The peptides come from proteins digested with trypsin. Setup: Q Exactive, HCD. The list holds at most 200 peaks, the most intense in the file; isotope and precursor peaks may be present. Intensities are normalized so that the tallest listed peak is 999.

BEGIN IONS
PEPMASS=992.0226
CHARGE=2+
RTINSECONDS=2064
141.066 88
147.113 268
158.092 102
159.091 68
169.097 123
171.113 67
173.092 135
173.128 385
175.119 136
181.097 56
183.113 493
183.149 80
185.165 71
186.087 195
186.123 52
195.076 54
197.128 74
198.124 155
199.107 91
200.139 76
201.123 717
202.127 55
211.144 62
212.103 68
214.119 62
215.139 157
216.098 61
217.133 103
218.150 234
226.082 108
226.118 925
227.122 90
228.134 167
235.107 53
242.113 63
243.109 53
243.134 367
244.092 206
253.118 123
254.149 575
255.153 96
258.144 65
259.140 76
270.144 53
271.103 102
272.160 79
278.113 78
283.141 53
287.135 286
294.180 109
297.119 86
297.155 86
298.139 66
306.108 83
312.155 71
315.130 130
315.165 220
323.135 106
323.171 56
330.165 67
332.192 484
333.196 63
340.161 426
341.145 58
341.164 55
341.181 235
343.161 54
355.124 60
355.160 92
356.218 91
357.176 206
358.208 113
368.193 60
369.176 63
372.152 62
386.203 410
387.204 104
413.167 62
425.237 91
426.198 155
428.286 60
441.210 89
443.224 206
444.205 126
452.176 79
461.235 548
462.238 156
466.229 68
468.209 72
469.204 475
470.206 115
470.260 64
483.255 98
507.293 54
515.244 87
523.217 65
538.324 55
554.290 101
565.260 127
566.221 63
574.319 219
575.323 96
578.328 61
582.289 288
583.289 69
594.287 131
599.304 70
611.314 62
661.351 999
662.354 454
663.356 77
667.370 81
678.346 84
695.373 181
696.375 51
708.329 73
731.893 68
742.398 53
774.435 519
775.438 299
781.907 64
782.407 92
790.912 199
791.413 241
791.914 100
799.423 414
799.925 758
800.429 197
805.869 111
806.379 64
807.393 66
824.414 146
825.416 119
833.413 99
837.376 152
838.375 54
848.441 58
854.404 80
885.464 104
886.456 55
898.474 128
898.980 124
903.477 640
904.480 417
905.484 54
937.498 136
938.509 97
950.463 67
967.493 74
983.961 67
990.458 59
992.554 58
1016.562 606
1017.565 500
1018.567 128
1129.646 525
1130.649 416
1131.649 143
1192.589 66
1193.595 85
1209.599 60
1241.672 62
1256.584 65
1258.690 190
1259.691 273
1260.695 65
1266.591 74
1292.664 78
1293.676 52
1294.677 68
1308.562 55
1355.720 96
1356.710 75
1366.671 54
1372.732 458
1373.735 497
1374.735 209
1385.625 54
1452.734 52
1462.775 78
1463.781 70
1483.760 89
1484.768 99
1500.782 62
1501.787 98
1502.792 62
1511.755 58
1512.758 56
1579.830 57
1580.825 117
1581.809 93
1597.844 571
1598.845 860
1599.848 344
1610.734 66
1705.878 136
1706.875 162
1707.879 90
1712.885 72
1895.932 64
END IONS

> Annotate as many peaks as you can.
y1 147.113
y2 218.150
y3 332.192
y4 461.235
y5 574.319
y6 661.351
y7 774.435
y8 903.477
y9 1016.562
y10 1129.646
y11 1258.690
y12 1372.732
y13 1500.782
y14 1597.844
y14²⁺ 799.423
b2 201.123
b3 272.160
b4 386.203
b5 483.255
b6 611.314
b8 854.404
b11 1209.599
y2-H2O 200.139
y3-NH3 315.165
y4-H2O 443.224
y4-NH3 444.205
y8-H2O 885.464
y8-NH3 886.456
y11-NH3 1241.672
y13-NH3 1483.760
y14-H2O 1579.830
y14-NH3 1580.825
y14-NH3²⁺ 790.912
b2-H2O 183.113
b3-H2O 254.149
b4-H2O 368.193
b4-NH3 369.176
b5-NH3 466.229
b6-NH3 594.287
b7-NH3 708.329
b8-NH3 837.376
b9-NH3 950.463
b11-NH3 1192.589
a2 173.128
a4 358.208
internal-AN-CO 158.092
internal-TA 173.092
internal-AN 186.087
internal-PQ-CO 198.124
internal-NP 212.103
internal-EL-CO 215.139
internal-NE-CO 216.098
internal-NE-H2O 226.082
internal-PQ 226.118
internal-QN 243.109
internal-EL 243.134
internal-NE 244.092
internal-ANP 283.141
internal-TAN 287.135
internal-ENA-H2O 297.119
internal-EIS-H2O 312.155
internal-ENA 315.130
internal-EIS 330.165
internal-NPQ 340.161
internal-ELL 356.218
internal-NEL 357.176
internal-QNE 372.152
internal-PQNE 469.204
internal-NELL 470.260
internal-PQNEL 582.289
internal-PQNELL 695.373
b2 13C 202.127
internal-PQ 13C 227.122
b3-H2O 13C 255.153
y3 13C 333.196
internal-NPQ 13C 341.164
b4 13C 387.204
y4 13C 462.238
internal-PQNE 13C 470.206
y5 13C 575.323
internal-PQNEL 13C 583.289
y6 13C 662.354
y6 13C2 663.356
internal-PQNELL 13C 696.375
y7 13C 775.438
y14-NH3²⁺ 13C 791.413
y14-NH3²⁺ 13C2 791.914
y14²⁺ 13C 799.925
y14²⁺ 13C2 800.429
b8-NH3 13C 838.375
y8 13C 904.480
y8 13C2 905.484
y9 13C 1017.565
y9 13C2 1018.567
y10 13C 1130.649
y10 13C2 1131.649
b11-NH3 13C 1193.595
y11 13C 1259.691
y11 13C2 1260.695
y12 13C 1373.735
y12 13C2 1374.735
y13-NH3 13C 1484.768
y13 13C 1501.787
y13 13C2 1502.792
y14 13C 1598.845
y14 13C2 1599.848

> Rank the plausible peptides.
  VTANPQNELLEISIENAK [99%]